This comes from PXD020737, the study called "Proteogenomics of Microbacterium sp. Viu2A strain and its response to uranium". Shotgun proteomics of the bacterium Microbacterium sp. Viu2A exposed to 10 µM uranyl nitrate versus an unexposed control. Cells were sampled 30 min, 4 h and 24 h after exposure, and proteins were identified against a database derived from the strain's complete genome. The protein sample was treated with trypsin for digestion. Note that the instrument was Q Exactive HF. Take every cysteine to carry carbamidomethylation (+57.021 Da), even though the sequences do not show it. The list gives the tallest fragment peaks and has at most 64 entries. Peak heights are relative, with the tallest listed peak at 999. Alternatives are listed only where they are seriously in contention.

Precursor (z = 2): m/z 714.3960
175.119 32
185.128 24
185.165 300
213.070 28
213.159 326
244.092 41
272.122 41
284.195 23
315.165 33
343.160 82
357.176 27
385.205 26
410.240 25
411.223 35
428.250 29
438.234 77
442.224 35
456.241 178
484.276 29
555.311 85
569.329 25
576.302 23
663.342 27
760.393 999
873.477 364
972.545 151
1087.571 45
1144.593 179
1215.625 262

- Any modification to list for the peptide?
  None to report.

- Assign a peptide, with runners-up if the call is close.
  VLAGDVLPSGGSVTR (almost certain)

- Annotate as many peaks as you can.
  * 175.119 = y1
* 185.128 = internal LA
* 185.165 = a2
* 213.159 = b2
* 244.092 = internal AGD
* 272.122 = internal GDV
* 284.195 = b3
* 343.160 = internal AGDV
* 357.176 = internal LAGD
* 385.205 = internal GDVL
* 428.250 = a5
* 438.234 = b5-H2O
* 456.241 = b5
* 555.311 = b6
* 576.302 = y6
* 663.342 = y7
* 760.393 = y8
* 873.477 = y9
* 972.545 = y10
* 1087.571 = y11
* 1144.593 = y12
* 1215.625 = y13

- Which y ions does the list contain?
  y1, y6, y7, y8, y9, y10, y11, y12 and y13.

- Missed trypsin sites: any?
  There are none.

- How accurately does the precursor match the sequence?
  Calc. m/z 714.3963, error -0.4 ppm.